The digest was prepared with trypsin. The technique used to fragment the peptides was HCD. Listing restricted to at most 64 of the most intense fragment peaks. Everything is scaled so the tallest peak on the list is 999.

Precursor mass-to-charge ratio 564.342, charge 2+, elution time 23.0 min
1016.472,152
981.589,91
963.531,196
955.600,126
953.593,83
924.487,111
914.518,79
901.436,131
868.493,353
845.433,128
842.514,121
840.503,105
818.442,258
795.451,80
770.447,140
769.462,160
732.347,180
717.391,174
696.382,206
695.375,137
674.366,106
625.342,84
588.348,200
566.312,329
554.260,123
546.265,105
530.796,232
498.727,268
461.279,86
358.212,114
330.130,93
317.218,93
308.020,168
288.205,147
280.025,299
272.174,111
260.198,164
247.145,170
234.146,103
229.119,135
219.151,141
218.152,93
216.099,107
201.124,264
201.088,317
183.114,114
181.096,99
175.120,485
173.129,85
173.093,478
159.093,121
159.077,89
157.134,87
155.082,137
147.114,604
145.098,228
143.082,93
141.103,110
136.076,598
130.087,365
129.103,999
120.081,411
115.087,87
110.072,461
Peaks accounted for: 147.114 -> y1 | 260.198 -> y2 | 842.514 -> y7 | 955.600 -> y8 | 173.093 -> b2 | 868.493 -> b8 | 129.103 -> y1-H2O | 130.087 -> y1-NH3 | 155.082 -> b2-H2O | 145.098 -> a2 | 840.503 -> a8
Assignment: TALLRPSELK - fairly confident
Formula: C50H90N14O15
Theoretical neutral mass: 1126.6710 Da
Share of listed intensity explained: 29%
Cleavages seen: 4 of 9
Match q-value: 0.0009
Precursor neutral mass: 1126.669 Da